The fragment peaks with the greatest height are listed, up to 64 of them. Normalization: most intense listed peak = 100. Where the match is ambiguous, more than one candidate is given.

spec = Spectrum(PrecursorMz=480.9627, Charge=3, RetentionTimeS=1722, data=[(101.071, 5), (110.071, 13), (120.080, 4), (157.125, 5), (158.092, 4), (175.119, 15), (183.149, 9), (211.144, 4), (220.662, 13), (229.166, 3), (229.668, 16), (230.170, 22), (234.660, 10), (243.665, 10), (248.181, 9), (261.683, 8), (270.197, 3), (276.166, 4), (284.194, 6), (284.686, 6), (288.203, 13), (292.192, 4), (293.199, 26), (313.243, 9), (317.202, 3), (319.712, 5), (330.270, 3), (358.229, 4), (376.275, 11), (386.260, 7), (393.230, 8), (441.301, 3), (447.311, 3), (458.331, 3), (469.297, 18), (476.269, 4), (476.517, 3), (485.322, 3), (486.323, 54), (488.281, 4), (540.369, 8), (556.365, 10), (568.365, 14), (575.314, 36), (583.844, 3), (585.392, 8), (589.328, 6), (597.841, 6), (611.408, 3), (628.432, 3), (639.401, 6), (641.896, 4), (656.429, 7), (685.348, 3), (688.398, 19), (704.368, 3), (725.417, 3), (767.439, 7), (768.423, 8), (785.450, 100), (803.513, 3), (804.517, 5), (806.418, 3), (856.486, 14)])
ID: QK(tmt)VAPLGTELR
Estimated confidence: 99%
Modifications: a TMT 6/10/11-plex tag on K2; Formula: C61[13C]4H114N17[15N]O18; Mass error: -0.0 ppm; Share of listed intensity explained: 69%; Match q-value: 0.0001; Protein match: Apolipoprotein A-I (APOA1, A0ABI7YH13); Location: 190-200; Species: Felis catus; Order taken from the database: Q1-K2, G7-E9
Interpreted peaks: 175.119 [y1] | 288.203 [y2] | 575.314 [y5] | 688.398 [y6] | 785.450 [y7] | 393.230 [y7(2+)] | 856.486 [y8] | 486.323 [b2] | 243.665 [b2(2+)] | 585.392 [b3] | 293.199 [b3(2+)] | 656.429 [b4] | 158.092 [y1-NH3] | 767.439 [y7-H2O] | 768.423 [y7-NH3] | 469.297 [b2-NH3] | 234.660 [b2-H2O(2+)] | 568.365 [b3-NH3] | 284.194 [b3-H2O(2+)] | 284.686 [b3-NH3(2+)] | 639.401 [b4-NH3] | 319.712 [b4-H2O(2+)] | 101.071 [a1] | 458.331 [a2] | 628.432 [a4] | 183.149 [int. PL-CO] | 211.144 [int. PL] | 230.170 [intact tag]

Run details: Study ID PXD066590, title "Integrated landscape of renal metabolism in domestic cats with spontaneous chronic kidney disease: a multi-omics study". The sample was obtained from Felis catus. Recorded for this sample: material: kidney medulla. Peptides were produced with trypsin as the protease. Instrument used: Orbitrap Fusion Lumos.